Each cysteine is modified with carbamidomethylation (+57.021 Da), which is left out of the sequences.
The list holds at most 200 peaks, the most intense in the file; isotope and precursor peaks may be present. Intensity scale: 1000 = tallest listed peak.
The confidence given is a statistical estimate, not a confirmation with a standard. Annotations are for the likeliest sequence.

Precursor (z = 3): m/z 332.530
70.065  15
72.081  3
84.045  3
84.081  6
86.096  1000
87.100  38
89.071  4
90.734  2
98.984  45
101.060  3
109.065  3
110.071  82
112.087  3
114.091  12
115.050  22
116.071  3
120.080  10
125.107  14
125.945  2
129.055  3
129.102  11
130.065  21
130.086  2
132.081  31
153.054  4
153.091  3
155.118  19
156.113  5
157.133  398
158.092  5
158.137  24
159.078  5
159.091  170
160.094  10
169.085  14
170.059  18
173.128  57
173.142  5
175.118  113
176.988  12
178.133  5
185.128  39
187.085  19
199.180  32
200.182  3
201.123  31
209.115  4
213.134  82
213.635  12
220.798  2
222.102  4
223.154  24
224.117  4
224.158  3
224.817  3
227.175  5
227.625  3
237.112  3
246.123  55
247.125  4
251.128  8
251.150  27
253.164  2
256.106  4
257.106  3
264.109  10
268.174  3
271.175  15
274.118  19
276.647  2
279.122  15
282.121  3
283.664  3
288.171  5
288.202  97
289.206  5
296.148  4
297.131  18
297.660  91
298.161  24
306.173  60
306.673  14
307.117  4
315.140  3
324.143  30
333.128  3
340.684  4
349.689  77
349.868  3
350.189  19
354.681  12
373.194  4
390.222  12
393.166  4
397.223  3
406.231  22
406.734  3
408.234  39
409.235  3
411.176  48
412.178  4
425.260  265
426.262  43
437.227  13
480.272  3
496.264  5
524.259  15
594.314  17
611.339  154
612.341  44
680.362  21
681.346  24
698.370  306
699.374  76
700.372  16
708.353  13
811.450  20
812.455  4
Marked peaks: {"86.10": "immonium L/I", "87.10": "immonium L/I M+1", "110.07": "immonium H", "112.09": "immonium R-17", "157.13": "a2", "158.09": "y1-17", "158.14": "a2 M+1", "159.09": "immonium W", "160.09": "immonium W M+1", "173.13": "int(LS-28)", "175.12": "y1", "185.13": "b2", "199.18": "int(IL-28)", "200.18": "int(IL-28) M+1", "201.12": "int(LS)", "213.13": "y3(2+)", "213.64": "y3(2+) M+1", "223.15": "int(HI-28)", "224.16": "int(HI-28) M+1", "227.18": "int(IL)", "246.12": "int(SW-28)", "247.13": "int(SW-28) M+1", "251.15": "int(HI)", "256.11": "int(SW-18)", "271.18": "y2-17", "274.12": "int(SW)", "288.20": "y2", "289.21": "y2 M+1", "296.15": "int(WH-28)", "297.66": "y4-17(2+)", "298.16": "y4-17(2+) M+1", "306.17": "y4(2+)", "306.67": "y4(2+) M+1", "324.14": "int(WH)", "340.68": "y5-18(2+)", "349.69": "y5(2+)", "350.19": "y5(2+) M+1", "393.17": "int(SWH-18)", "397.22": "y6-18(2+)", "406.23": "y6(2+)", "406.73": "y6(2+) M+1", "408.23": "y3-17", "409.24": "y3-17 M+1", "411.18": "int(SWH)", "412.18": "int(SWH) M+1", "425.26": "y3", "426.26": "y3 M+1", "437.23": "int(WHI)", "524.26": "int(LSWH)", "594.31": "y4-17", "611.34": "y4", "612.34": "y4 M+1", "680.36": "y5-18", "681.35": "y5-17", "698.37": "y5", "699.37": "y5 M+1", "700.37": "y5 M+2", "811.45": "y6", "812.46": "y6 M+1"}
Leading candidate: AILSWHIR 0.99
Share of listed intensity explained: 89% | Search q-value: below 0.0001 | Protein: NRCAM (MEDL_4160, A0A8S3Q1P9) | Taxon: Mytilus edulis | Neutral mass: 994.568 Da | Order not fixed by the main ion series: A1-I2

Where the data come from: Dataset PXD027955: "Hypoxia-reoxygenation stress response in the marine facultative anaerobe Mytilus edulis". This one is from Mytilus edulis. Conditions of this sample: material: digestive gland mitochondria; extract: phosphoprotein enrichment; treatment: hypoxia-reoxygenation (10 min anoxia, 15 min reoxygenation). Proteins were cut into peptides with trypsin. MS used: Q Exactive.